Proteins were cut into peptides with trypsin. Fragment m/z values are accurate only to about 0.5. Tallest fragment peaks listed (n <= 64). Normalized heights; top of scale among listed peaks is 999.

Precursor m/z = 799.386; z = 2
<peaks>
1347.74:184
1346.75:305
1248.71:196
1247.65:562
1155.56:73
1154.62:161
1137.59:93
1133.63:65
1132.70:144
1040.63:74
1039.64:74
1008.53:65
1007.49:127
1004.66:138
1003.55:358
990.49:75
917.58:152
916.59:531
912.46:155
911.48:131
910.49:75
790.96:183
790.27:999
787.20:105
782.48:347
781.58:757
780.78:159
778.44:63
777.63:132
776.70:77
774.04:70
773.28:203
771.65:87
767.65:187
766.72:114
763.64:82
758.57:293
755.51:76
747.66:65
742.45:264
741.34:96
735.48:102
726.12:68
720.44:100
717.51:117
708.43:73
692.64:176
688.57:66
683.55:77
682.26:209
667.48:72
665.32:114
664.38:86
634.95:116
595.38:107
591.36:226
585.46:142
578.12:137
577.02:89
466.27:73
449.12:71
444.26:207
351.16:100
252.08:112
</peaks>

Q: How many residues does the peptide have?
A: 14 residues.

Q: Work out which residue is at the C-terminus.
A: It is arginine (R).

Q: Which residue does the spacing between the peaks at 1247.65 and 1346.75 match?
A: Spacing 99.10 -> valine (V), residue mass 99.07.

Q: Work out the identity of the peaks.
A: y4 444.26, y5 +F 591.36, y6 +E 720.44, y8 +PV 916.59, y9 +S 1003.55, y10 +E 1132.70, y11 +D 1247.65, y12 +V 1346.75, y13++ +H 742.45, b2 +NH 252.08, b3 +V 351.16, b4 +D 466.27, b5 +E 595.38, b6 +S 682.26, b9 +PVE 1007.49, b10 +F 1154.62, b4-NH3 449.12, b6-H2O 664.38, b6-NH3 665.32, b9-NH3 990.49, b10-NH3 1137.59, b5-NH3 or b10++ 578.12, p-H2O++ 790.27, y8 13C 917.58, y9 13C 1004.66, b9 13C 1008.53, y10 13C 1133.63, b10 13C 1155.56, y11 13C 1248.71, y12 13C 1347.74

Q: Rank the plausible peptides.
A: {"NHVDESPVEFPATR": "99%"}

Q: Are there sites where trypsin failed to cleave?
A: It has none.

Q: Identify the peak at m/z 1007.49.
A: The peak at m/z 1007.49 is b9: the first 9 residues (NHVDESPVE), charge 1+.